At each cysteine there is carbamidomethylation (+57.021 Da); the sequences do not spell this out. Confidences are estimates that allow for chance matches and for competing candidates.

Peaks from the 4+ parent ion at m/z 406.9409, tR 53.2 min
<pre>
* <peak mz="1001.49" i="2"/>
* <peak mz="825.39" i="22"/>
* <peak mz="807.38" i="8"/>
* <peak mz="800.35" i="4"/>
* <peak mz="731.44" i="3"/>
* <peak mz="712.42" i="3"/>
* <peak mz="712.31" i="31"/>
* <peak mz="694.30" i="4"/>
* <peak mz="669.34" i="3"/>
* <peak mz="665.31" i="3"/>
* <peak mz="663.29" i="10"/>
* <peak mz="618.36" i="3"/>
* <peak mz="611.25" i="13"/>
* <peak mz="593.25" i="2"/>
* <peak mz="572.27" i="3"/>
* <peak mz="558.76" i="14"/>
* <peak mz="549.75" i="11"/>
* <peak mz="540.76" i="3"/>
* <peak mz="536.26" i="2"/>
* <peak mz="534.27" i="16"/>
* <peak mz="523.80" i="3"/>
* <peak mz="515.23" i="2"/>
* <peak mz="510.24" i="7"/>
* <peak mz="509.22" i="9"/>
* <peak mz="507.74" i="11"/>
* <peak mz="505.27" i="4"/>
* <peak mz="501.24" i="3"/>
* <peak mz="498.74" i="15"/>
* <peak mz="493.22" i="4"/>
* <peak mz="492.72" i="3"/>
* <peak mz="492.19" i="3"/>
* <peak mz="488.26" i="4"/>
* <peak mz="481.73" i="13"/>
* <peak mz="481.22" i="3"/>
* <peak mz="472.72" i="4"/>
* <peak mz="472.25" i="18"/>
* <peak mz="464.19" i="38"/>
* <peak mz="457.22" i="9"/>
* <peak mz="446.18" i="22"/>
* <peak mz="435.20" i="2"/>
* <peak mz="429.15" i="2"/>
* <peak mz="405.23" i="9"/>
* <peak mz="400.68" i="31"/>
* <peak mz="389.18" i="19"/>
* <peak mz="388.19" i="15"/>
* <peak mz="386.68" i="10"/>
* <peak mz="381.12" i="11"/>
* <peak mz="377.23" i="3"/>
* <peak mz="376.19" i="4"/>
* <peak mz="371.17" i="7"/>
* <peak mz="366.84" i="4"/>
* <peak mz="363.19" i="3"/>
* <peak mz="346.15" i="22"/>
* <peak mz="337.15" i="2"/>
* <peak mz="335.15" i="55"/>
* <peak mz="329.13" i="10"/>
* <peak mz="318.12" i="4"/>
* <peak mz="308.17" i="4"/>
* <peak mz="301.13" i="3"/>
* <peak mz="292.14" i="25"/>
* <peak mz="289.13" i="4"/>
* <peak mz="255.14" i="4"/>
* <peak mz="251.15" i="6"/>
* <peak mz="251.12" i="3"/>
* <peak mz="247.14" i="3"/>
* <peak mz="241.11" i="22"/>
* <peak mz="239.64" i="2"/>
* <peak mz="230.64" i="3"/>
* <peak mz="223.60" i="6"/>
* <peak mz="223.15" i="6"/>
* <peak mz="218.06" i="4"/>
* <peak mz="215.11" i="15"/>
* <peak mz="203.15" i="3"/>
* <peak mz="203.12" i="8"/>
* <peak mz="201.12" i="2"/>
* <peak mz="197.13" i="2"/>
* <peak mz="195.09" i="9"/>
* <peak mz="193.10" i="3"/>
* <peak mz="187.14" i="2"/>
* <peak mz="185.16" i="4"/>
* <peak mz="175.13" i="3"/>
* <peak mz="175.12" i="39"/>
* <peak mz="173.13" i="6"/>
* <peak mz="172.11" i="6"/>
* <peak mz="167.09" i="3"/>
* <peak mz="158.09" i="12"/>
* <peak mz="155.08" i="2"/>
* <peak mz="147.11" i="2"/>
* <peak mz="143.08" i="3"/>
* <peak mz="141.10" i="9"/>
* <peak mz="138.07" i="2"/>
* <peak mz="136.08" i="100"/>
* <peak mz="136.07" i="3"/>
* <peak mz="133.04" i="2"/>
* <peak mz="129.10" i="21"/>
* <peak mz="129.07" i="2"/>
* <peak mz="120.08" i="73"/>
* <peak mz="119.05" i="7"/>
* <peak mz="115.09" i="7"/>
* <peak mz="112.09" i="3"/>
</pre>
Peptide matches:
- KCGYPGHLTFECR 99%
Calculated monoisotopic mass: 1623.7286 Da
Error: +3.6 ppm
Share of listed intensity explained: 68%
Bonds covered: 11 of 12
Source protein: Protein SREK1IP1 (SREK1IP1, Q8N9Q2)
Neutral mass: 1623.734 Da
Stretches of unproven order: K1-C2
Ion assignments:
112.09 R-NH3 immonium
120.08 F immonium
133.04 C(cam) immonium
136.07 b2-H2O^2
136.08 Y immonium
155.08 internal PG
158.09 y1-NH3
167.09 internal GH-CO
175.12 y1
195.09 internal GH
218.06 internal CG
223.15 internal HL-CO
223.60 y3-H2O^2
251.15 internal HL
289.13 b2
292.14 internal PGH
308.17 internal GHL
318.12 y2-NH3
329.13 b3-NH3
335.15 y2
346.15 b3
381.12 internal CGY
400.68 b7^2
405.23 internal PGHL
446.18 y3-H2O
457.22 b8^2
464.19 y3
472.72 y7-H2O^2
481.22 a4
481.73 y7^2
492.19 b4-NH3
498.74 b9-H2O^2
501.24 y8-H2O^2
507.74 b9^2
509.22 b4
510.24 y8^2
572.27 b10-H2O^2
593.25 y4-H2O
611.25 y4
663.29 b6
694.30 y5-H2O
712.31 y5
800.35 b7
807.38 y6-H2O
825.39 y6

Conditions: The sample was obtained from Homo sapiens. Sample details: strain: HEK293T; material: cells. Peptides were produced with trypsin as the protease. Fragmentation method: HCD.